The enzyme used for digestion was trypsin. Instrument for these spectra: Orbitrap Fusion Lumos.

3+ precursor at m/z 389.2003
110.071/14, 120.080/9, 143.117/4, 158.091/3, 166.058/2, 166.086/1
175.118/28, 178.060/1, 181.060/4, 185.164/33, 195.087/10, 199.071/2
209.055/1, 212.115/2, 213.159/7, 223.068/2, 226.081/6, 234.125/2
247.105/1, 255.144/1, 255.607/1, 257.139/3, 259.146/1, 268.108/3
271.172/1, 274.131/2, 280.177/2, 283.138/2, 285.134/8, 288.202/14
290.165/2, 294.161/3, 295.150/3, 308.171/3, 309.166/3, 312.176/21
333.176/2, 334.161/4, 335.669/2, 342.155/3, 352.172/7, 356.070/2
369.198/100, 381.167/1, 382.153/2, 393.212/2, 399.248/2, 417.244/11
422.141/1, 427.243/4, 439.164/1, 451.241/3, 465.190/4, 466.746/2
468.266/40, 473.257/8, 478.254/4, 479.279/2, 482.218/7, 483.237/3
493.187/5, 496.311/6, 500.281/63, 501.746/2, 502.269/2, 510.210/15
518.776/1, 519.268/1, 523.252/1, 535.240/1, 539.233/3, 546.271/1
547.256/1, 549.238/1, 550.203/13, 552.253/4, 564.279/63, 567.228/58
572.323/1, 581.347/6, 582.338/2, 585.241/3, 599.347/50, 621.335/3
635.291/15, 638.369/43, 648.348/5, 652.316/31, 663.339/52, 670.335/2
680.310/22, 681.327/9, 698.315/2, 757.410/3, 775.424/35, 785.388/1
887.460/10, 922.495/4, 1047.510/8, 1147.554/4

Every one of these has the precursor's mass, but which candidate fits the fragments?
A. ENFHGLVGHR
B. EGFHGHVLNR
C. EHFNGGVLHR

Selected: A, ENFHGLVGHR.

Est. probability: 0.99
Assignments:
175.12  y_1
312.18  y_2
369.20  y_3
468.27  y_4
581.35  y_5
638.37  y_6
775.42  y_7
259.15  y_7^3
922.50  y_8
308.17  y_8^3
518.78  y_9^2
585.24  b_5
698.32  b_6
158.09  y_1-17
295.15  y_2-17
352.17  y_3-17
451.24  y_4-17
621.34  y_6-17
226.08  b_2-18
510.21  b_4-18
255.61  b_4-18^2
567.23  b_5-18
680.31  b_6-18
185.16  internal-LV-28
195.09  internal-HG
213.16  internal-LV
257.14  internal-FH-28
285.13  internal-FH
342.16  internal-FHG
110.07  imm. H
120.08  imm. F